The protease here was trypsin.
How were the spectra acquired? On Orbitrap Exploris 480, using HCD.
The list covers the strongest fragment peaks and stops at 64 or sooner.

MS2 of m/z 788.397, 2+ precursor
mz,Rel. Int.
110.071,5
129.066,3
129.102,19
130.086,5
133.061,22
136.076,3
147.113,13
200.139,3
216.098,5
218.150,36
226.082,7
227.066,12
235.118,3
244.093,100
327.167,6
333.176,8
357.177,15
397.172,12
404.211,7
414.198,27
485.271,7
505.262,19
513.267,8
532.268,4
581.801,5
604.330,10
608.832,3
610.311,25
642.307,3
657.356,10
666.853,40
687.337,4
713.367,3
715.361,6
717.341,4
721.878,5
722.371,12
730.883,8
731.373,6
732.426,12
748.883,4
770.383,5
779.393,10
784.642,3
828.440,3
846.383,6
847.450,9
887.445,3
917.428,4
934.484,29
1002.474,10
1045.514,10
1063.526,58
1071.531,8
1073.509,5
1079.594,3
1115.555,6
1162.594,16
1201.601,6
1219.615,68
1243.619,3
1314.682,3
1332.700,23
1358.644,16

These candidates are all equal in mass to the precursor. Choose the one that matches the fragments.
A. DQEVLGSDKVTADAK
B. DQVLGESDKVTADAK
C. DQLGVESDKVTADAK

C
Looking at matched b and y ions, we get 17 for A, 20 for B and 26 for C.

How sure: very high
Peak identities:
y_1-18: 129.10
y_1-17: 130.09
y_1: 147.11
y_2-18: 200.14
a_2: 216.10
y_2: 218.15
b_2-18: 226.08
b_2-17: 227.07
b_2: 244.09
y_3: 333.18
b_3: 357.18
b_4-17: 397.17
y_4: 404.21
b_4: 414.20
a_5: 485.27
y_5: 505.26
b_5: 513.27
y_10^2: 532.27
y_11^2: 581.80
y_6: 604.33
y_12^2: 610.31
b_6: 642.31
y_13^2: 666.85
y_14-18^2: 721.88
y_14-17^2: 722.37
y_14^2: 730.88
y_7: 732.43
precursor-18^2: 779.39
y_8: 847.45
y_9: 934.48
y_10-18: 1045.51
y_10: 1063.53
b_10: 1071.53
y_11: 1162.59
y_12-18: 1201.60
y_12: 1219.62
b_12: 1243.62
y_13-18: 1314.68
y_13: 1332.70
b_13: 1358.64